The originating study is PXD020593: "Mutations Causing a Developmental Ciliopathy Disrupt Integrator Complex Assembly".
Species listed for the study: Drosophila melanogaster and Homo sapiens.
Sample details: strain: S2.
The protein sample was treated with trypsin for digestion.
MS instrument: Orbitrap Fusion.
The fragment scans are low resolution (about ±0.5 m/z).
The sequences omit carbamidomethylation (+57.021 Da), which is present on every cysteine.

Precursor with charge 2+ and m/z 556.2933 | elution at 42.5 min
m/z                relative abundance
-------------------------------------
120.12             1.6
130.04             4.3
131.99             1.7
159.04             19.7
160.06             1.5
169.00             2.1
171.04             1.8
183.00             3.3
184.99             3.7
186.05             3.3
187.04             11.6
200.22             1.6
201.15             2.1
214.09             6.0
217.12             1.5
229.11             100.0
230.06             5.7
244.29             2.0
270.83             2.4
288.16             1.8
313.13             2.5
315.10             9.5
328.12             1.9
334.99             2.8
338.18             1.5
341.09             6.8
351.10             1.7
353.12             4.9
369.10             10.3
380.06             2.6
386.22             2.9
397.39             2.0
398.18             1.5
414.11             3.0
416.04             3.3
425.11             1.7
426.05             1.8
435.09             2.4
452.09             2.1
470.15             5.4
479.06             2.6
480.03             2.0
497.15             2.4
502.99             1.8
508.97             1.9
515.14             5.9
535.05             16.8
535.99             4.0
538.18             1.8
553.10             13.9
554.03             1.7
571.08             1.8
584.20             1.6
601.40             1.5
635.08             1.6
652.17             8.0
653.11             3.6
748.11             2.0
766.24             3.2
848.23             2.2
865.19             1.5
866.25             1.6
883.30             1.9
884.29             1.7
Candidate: [Gln->pyro-Glu]-QAWTTVNVPL
Conf.: firm, 99%
Other candidates: none
Modified residues: cyclisation to pyroglutamate on the N-terminus
Monoisotopic mass: 1110.5710 Da
Mass error: +1.0 ppm
Share of listed intensity explained: 52%
Protein: GEO12024p1 (Dmel\CG15019, Q9VZC8)
Residues: 137-146
Order not fixed by the main ion series: Q1-A2, T5-V8, P9-L10
Ion assignments:
159.04: imm W
183.00: b2
229.11: y2
341.09: a3
369.10: b3
452.09: b4-H2O
470.15: b4
553.10: b5-H2O
554.03: b5-H2O isotope
652.17: b6-H2O
766.24: b7-H2O